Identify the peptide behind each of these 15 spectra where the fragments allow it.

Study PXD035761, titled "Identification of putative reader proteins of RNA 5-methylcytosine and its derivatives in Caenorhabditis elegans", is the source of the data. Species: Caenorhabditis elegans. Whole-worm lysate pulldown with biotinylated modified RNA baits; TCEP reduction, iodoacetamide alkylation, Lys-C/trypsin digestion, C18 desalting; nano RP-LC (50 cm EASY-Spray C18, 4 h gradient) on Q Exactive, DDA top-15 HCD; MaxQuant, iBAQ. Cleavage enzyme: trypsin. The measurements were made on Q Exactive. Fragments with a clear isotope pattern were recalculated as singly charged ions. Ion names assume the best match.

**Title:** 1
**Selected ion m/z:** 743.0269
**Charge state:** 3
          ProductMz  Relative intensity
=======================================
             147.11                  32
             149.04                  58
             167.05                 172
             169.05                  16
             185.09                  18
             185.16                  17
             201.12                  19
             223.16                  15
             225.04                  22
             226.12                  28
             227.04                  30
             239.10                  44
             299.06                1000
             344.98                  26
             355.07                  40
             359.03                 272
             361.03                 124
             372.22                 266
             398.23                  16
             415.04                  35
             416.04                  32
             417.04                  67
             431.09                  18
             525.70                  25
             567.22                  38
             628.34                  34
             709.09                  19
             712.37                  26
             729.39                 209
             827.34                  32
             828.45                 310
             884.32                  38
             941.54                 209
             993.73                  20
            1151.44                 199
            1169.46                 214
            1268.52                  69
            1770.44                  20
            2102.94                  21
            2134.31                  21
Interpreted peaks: 147.11 -> y1, 372.22 -> y3, 628.34 -> y5, 712.37 -> y6-NH3, 729.39 -> y6, 828.45 -> y7, 884.32 -> b7, 941.54 -> y8, 1169.46 -> b10-H2O, 1268.52 -> b11-H2O
Assignment: NEHVC(cam)DETTTVIVTQQPQK
Match confidence: 0.90
Modifications: carbamidomethylation on C5
Chemical formula: C92H151N27O35S
Explained intensity: 36%
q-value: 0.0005

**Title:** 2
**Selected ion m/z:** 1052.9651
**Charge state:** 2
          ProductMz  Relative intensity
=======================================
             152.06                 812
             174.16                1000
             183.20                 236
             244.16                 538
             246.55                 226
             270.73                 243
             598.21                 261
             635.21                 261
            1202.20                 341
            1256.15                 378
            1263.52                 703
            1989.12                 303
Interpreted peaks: 244.16 -> y2, 598.21 -> b5-H2O, 1263.52 -> y11
Assignment: EENNELIDSEDVMDEVPK
Match confidence: 0.60

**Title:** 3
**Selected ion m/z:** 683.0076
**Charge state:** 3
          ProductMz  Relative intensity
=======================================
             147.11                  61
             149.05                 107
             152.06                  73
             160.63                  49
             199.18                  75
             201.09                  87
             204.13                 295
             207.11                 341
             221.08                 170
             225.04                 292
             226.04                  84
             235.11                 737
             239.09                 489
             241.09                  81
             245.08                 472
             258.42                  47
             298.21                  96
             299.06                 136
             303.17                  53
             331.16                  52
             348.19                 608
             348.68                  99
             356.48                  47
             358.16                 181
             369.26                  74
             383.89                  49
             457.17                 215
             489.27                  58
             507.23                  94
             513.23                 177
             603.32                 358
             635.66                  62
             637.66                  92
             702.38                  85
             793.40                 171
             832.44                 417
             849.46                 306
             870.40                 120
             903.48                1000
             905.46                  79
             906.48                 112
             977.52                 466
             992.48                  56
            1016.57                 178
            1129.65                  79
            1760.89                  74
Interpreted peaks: 245.08 -> b2, 358.16 -> b3, 489.27 -> y9 2+, 603.32 -> y6, 702.38 -> y7, 832.44 -> y8-NH3, 849.46 -> y8, 977.52 -> y9
Assignment: DEIVVEGNDVQFVSQAAAR
Match confidence: 0.90
Modifications: none
Chemical formula: C87H139N25O32
Explained intensity: 26%
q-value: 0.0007

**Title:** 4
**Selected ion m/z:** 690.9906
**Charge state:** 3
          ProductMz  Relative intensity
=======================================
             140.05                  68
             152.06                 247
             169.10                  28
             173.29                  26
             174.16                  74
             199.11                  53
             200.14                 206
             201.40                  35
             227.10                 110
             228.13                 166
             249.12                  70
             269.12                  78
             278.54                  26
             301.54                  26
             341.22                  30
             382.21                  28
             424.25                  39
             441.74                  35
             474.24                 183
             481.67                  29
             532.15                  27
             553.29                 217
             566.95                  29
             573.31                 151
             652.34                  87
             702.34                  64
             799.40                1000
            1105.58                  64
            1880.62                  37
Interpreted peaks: 169.10 -> internal AP, 199.11 -> internal PE-CO, 200.14 -> a2, 227.10 -> internal PE, 228.13 -> b2, 341.22 -> b3, 424.25 -> b4-H2O, 474.24 -> y4, 573.31 -> y5, 702.34 -> y6, 799.40 -> y7
Assignment: NIITLGDDEDDAPEVGNQR
Match confidence: 0.90
Modifications: none
Chemical formula: C84H135N25O36
Explained intensity: 63%
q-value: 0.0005

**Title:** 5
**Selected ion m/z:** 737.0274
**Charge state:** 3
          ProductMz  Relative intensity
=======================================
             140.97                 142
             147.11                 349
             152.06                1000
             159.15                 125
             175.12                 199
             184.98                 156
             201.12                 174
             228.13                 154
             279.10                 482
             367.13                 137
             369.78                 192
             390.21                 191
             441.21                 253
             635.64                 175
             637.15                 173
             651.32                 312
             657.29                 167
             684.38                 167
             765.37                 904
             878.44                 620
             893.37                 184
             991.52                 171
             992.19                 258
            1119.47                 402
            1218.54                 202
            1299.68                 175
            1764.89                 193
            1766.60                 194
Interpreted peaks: 175.12 -> y1, 228.13 -> internal LN, 390.21 -> y3, 651.32 -> y5, 765.37 -> y6, 878.44 -> y7, 893.37 -> b8, 991.52 -> y8, 1119.47 -> b10, 1218.54 -> b11, 1299.68 -> y11-NH3
Assignment: FGESTSHFPEVILNNFNTR
Match confidence: 0.90
Modifications: none
Chemical formula: C99H145N27O31
Explained intensity: 45%
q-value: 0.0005

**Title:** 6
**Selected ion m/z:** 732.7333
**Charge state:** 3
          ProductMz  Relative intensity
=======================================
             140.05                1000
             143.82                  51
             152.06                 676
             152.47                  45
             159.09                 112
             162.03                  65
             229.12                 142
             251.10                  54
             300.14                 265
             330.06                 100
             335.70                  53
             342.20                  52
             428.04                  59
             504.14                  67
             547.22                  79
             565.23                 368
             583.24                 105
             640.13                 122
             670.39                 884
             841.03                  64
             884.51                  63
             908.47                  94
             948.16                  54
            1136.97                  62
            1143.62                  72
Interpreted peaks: 229.12 -> b2, 335.70 -> y6 2+, 342.20 -> b3, 670.39 -> y6, 884.51 -> y8, 1143.62 -> y10
Assignment: LDLYANILHC(cam)VTIPTVPTR
Match confidence: 0.90
Modifications: carbamidomethylation on C10
Chemical formula: C99H162N26O28S
Explained intensity: 27%
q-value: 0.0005

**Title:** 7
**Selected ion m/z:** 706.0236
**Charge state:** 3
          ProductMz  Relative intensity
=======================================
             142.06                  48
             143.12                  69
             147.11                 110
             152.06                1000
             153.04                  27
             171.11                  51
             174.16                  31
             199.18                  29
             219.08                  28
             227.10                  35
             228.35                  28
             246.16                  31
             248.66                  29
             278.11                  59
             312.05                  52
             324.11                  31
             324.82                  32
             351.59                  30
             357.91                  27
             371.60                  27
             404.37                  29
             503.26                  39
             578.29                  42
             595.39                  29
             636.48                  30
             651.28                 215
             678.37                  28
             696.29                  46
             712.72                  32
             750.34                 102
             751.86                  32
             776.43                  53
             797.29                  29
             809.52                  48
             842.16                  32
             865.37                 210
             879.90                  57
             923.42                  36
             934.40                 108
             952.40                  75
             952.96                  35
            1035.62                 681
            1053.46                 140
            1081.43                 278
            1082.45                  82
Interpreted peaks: 147.11 -> y1, 578.29 -> internal PETLH, 595.39 -> y5, 651.28 -> b5, 750.34 -> b6, 809.52 -> y7, 865.37 -> b7, 934.40 -> b8-H2O, 952.40 -> b8, 1035.62 -> y9, 1081.43 -> b9
Assignment: RYTDDVDSEPETLHVVLK
Match confidence: 0.90
Modifications: none
Chemical formula: C92H146N24O33
Explained intensity: 45%
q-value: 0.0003

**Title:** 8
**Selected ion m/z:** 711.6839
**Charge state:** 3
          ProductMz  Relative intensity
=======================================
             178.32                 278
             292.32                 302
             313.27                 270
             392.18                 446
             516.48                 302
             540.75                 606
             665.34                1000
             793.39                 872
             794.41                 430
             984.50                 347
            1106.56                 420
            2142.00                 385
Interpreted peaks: 392.18 -> b6 2+, 665.34 -> y5, 793.39 -> y6, 1106.56 -> y9
Assignment: FPQC(cam)LHMLEALQSQQFR
Match confidence: 0.90
Modifications: carbamidomethylation on C4
Chemical formula: C94H145N27O26S2
Explained intensity: 48%
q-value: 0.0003

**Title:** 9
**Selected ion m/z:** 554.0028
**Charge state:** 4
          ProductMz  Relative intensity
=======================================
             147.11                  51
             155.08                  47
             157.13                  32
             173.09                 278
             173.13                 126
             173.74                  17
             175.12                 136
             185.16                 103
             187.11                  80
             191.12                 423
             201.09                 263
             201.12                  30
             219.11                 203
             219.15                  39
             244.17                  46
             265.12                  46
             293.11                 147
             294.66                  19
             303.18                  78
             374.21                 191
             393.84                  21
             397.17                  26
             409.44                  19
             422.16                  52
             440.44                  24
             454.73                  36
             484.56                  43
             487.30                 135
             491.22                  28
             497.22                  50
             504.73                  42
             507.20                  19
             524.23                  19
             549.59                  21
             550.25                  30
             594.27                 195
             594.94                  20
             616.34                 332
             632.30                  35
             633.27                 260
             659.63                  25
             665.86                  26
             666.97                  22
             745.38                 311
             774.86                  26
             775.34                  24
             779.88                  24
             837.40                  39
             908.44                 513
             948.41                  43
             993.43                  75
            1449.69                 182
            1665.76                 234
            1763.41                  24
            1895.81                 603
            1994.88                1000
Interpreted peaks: 175.12 -> y1, 191.12 -> a2, 219.11 -> b2, 294.66 -> y4 2+, 303.18 -> y2, 594.27 -> y14 3+, 948.41 -> y15 2+, 1449.69 -> y11, 1665.76 -> y13, 1895.81 -> y15, 1994.88 -> y16
Assignment: AFVDDTDTETMRNEREQR
Match confidence: 0.90
Modifications: none
Chemical formula: C88H141N29O36S
Explained intensity: 45%
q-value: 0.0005

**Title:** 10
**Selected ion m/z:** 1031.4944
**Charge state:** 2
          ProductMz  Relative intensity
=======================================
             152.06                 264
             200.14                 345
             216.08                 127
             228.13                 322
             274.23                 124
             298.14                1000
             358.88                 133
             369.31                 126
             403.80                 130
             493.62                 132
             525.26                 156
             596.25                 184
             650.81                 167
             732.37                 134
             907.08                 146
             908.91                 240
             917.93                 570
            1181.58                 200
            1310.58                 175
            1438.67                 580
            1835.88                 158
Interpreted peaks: 200.14 -> a2, 228.13 -> b2, 298.14 -> internal PAE, 525.26 -> b5, 596.25 -> y5, 908.91 -> y16-H2O 2+, 917.93 -> y16 2+, 1310.58 -> y11, 1438.67 -> y12
Assignment: NLPAEVQEELETLC(cam)ASMK
Match confidence: 0.90
Modifications: carbamidomethylation on C14
Chemical formula: C86H144N22O32S2
Explained intensity: 66%
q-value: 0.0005

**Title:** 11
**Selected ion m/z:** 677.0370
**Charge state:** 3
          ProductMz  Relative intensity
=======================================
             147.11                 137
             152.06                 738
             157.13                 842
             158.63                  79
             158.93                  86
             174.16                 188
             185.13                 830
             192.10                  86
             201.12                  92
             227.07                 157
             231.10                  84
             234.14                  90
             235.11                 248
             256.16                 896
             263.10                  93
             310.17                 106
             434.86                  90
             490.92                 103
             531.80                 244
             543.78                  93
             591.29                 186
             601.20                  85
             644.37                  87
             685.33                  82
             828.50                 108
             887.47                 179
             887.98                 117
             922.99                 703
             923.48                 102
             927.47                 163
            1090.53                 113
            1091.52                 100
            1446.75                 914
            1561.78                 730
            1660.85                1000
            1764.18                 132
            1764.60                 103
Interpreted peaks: 147.11 -> y1, 157.13 -> a2, 185.13 -> b2, 256.16 -> b3, 310.17 -> y2, 887.47 -> y15 2+, 922.99 -> y16 2+, 1446.75 -> y12, 1561.78 -> y13, 1660.85 -> y14
Assignment: ALALVDSRPPIEESQLYK
Match confidence: 0.90
Modifications: none
Chemical formula: C91H149N23O29
Explained intensity: 62%
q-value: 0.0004

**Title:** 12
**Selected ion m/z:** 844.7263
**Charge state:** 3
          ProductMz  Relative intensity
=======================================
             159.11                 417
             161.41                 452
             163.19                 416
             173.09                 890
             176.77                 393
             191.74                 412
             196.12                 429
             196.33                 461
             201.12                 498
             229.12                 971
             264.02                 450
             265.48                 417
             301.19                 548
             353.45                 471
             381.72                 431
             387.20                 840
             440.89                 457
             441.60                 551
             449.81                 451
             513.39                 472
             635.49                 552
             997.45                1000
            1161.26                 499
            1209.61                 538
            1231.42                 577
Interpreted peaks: 201.12 -> a2, 229.12 -> b2, 387.20 -> y3, 997.45 -> y9, 1209.61 -> y11
Assignment: DLAC(cam)WNEVSTFVIGMDVAHPDR
Match confidence: 0.60

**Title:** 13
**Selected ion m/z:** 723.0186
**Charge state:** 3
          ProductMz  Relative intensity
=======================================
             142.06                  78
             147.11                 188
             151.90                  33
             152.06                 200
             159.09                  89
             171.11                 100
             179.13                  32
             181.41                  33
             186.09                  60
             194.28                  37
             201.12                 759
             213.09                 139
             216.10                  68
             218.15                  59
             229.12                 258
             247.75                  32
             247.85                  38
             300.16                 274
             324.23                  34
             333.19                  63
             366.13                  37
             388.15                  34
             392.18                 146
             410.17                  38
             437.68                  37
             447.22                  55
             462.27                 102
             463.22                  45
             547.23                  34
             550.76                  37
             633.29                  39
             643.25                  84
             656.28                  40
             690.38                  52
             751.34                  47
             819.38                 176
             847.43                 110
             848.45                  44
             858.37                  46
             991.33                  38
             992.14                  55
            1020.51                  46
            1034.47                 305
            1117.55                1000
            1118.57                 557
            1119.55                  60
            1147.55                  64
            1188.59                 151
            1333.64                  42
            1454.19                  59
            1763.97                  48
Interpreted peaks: 147.11 -> y1, 186.09 -> internal GQ, 201.12 -> a2, 213.09 -> internal PD, 216.10 -> internal SQ, 229.12 -> b2, 300.16 -> internal IDA, 392.18 -> b3, 462.27 -> y4, 463.22 -> b4, 550.76 -> y10-NH3 2+, 690.38 -> y6, 1020.51 -> y9, 1117.55 -> y10, 1119.55 -> a11, 1147.55 -> b11, 1188.59 -> y11
Assignment: DLYASMGQIAPDSQIDAMIK
Match confidence: 0.90
Modifications: none
Chemical formula: C93H151N23O32S2
Explained intensity: 56%
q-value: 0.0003

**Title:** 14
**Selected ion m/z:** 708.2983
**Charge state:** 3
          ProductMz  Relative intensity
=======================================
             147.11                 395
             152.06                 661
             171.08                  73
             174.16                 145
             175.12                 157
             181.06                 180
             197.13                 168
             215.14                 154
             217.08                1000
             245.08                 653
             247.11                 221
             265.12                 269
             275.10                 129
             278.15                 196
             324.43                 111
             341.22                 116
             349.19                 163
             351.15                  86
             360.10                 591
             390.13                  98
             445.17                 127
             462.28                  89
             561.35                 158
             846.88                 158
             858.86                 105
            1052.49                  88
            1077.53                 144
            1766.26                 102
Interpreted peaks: 147.11 -> y1, 217.08 -> a2, 245.08 -> b2, 278.15 -> y2, 349.19 -> y3, 360.10 -> b3, 462.28 -> y4, 561.35 -> y5, 846.88 -> y15 2+
Assignment: DEDAGPEKDDDEMDVLAMK
Match confidence: 0.90
Modifications: none
Chemical formula: C85H135N21O38S2
Explained intensity: 52%
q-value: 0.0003

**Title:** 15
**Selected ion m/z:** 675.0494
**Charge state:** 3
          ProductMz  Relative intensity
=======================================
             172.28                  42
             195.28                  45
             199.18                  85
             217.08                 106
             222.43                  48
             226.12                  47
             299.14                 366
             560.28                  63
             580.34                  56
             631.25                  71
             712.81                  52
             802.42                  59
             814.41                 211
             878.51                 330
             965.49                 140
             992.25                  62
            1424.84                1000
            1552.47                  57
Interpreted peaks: 199.18 -> a2, 226.12 -> internal QP, 580.34 -> y11 2+, 878.51 -> y8, 1424.84 -> y14
Assignment: LLDEQPPAPAIPGQRPVPK
Match confidence: 0.60